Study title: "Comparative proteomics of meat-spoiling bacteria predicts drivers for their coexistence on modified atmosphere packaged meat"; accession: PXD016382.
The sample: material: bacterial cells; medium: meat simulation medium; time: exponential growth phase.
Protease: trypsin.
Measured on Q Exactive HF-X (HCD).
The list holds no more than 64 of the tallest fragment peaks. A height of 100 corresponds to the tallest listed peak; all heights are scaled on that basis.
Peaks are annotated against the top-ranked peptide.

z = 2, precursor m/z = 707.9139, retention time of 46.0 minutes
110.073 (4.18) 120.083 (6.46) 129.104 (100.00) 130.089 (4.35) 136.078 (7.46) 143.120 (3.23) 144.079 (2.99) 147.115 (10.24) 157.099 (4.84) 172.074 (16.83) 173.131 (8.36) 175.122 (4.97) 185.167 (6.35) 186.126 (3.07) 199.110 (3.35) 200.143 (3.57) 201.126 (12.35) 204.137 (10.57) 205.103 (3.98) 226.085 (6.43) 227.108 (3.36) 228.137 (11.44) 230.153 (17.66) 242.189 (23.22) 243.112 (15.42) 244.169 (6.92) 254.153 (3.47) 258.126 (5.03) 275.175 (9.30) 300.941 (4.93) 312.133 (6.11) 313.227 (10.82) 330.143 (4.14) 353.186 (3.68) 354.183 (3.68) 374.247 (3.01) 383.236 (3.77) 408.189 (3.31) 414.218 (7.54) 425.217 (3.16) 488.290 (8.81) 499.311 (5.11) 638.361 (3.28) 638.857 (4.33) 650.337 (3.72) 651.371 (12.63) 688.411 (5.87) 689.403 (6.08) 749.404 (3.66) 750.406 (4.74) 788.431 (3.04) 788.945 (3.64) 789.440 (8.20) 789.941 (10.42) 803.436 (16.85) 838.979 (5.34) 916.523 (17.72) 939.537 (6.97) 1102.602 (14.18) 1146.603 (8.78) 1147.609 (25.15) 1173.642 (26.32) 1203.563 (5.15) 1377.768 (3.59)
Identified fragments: 147.12 -> y1 +K; 204.14 -> y2 +G; 275.18 -> y3 +A; 374.25 -> y4 +V; 488.29 -> y5 +N; 688.41 -> y7 +TV; 803.44 -> y8 +D; 916.52 -> y9 +I; 1102.60 -> y10 +W; 1173.64 -> y11 +A; 651.37 -> y12^2 +K; 242.19 -> b2 +LK; 313.23 -> b3 +A; 499.31 -> b4 +W; 129.10 -> y1-H2O; 130.09 -> y1-NH3; 186.13 -> y2-H2O; 228.14 -> int. VAG
Interpretation: LKAWIDTVNVAGK - confident, 99%
Mods: none
Chemical formula: C65H107N17O18
Intensity explained: 50%
Bond coverage: 11 of 12
Observed mass: 1413.813 Da
Residues whose order the peaks leave open: T7-V8
Probable second peptide in the scan: NGASLVTVTKPNSVVAEQFR (3+, m/z 706.39): 172.07 -> b2; 175.12 -> y1; 243.11 -> b3; 330.14 -> b4; 650.34 -> y5; 749.40 -> y6; 1146.60 -> y10